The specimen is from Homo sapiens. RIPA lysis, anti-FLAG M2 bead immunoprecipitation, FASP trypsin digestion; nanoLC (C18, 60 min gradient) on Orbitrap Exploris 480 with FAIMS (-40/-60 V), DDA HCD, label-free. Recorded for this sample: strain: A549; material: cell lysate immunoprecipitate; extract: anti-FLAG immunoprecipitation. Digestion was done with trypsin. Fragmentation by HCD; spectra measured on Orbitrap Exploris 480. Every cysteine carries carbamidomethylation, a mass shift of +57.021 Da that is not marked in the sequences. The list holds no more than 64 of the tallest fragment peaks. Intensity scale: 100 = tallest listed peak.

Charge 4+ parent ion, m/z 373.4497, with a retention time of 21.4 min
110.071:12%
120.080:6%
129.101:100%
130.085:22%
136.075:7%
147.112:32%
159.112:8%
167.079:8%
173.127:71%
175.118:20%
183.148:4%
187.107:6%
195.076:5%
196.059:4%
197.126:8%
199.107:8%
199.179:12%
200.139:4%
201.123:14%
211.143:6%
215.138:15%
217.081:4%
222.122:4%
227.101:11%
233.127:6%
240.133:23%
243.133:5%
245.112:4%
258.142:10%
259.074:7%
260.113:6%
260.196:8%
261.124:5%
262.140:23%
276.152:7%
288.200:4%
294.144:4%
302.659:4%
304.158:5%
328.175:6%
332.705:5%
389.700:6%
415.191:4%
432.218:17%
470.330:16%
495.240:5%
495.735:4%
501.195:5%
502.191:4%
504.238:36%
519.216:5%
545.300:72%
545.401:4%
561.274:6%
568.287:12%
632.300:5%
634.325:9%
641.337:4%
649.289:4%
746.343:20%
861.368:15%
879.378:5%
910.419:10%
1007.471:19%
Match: LLEKPYVRDDDK (0.90)
PTMs: none | Formula: C66H107N17O22 | Mass error: -5.3 ppm | Explained intensity: 37% | Source protein: Protein PRRC2C (PRRC2C, Q9Y520) | Location: 1317-1328 | Protein's organism: Homo sapiens | Precursor neutral mass: 1489.770 Da | Order taken from the database: L1-E3, Y6-D10
Fragment matches:
129.101,y1-H2O+
130.085,y1-NH3+
136.075,imm Y
147.112,y1+
199.179,a2+
245.112,y2-NH3+
262.140,y2+
504.238,y8++
568.287,y9++
746.343,int PYVRDD
910.419,y7+
1007.471,y8+